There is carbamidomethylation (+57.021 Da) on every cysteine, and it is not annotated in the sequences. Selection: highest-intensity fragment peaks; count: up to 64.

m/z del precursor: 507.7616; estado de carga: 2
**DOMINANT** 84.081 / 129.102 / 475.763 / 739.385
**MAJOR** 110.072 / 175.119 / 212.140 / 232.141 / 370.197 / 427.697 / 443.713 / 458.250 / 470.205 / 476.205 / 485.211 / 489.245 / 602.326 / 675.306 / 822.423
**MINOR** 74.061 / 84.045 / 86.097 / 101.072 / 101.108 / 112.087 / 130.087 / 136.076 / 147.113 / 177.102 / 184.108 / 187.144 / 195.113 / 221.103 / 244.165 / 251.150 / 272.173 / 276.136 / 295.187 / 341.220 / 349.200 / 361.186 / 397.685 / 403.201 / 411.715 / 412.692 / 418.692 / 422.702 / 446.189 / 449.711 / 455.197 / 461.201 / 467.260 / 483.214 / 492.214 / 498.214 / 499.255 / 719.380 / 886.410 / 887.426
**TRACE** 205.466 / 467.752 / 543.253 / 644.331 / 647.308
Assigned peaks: {"y1": 175.119, "y2": 232.141, "y3": 361.186, "y4": 489.245, "y5": 602.326, "y6": 739.385, "y6^2": 370.197, "y7^2": 443.713, "b2": 276.136, "y7-CH4SO": 822.423, "y7-CH4SO^2": 411.715, "b2-CH4SO": 212.140, "b3-CH4SO": 349.200, "b6-CH4SO": 719.380, "a1": 101.108, "prec-CH4SO^2": 475.763, "imm. E-H2O": 84.045, "imm. K-NH3": 84.081, "imm. L/I": 86.097, "imm. Q": 101.072, "imm. H": 110.072, "imm. R-NH3": 112.087}
Match: KM(+15.99)HLQEGR
Probability: 0.99
Mods: oxidation on M2
Elemental formula: C41H71N15O13S
Precursor mass error: +1.0 ppm
Intensity explained: 55%
Bond coverage: 7 of 7
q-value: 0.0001
Protein's organism: Homo sapiens
Precursor neutral mass: 1013.509 Da

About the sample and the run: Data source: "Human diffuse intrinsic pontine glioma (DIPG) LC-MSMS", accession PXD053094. The sample derives from Homo sapiens. Conditions of this sample: material: anti-Flag immunoprecipitate from whole-cell lysate; extract: Flag affinity pull-down, SDS-PAGE gel bands. Digest: trypsin. Fragmentation was carried out by HCD, with Q Exactive HF as the instrument.